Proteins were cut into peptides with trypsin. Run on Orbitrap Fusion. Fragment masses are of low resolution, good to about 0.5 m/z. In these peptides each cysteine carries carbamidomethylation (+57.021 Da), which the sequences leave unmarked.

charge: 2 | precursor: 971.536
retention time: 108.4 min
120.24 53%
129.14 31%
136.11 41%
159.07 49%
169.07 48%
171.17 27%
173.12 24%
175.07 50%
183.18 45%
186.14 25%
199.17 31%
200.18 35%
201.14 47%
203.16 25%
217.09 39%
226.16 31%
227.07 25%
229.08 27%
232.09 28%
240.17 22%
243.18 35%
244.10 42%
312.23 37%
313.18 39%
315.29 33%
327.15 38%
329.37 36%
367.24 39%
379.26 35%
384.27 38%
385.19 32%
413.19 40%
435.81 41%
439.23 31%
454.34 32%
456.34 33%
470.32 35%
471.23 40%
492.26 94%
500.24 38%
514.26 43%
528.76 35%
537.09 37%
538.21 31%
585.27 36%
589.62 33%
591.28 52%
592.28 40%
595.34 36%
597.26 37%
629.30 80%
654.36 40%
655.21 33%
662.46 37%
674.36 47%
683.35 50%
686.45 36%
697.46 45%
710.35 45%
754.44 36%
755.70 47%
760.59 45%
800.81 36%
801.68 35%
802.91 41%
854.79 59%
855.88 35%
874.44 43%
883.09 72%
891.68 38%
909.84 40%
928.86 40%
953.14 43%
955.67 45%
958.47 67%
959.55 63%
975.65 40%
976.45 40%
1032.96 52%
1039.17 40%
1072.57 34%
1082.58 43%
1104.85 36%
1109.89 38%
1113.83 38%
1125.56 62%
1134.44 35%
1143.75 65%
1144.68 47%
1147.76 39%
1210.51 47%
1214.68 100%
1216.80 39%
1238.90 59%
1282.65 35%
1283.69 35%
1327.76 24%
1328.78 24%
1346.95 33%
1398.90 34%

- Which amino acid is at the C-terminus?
  K (lysine).

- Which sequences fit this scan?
  SGVATQAIAALDVALWDLK
Est. probability: 99%

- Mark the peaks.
  y1-H2O 129.14
imm(W) 159.07
b3-H2O 226.16
b3 244.10
b4 315.29
b7-H2O 597.26
y5 674.36
b8-H2O 710.35
y9 1072.57
y10 1143.75
y10 iso1 1144.68
y11 1214.68
y12 1327.76
y12 iso1 1328.78
y13 1398.90

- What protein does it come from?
  Mandelate racemase/muconate lactonizing enzyme (MSMEG_0126, A0QNQ4), residues 102 to 120.

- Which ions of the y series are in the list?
  y5, y9, y10, y11, y12 and y13.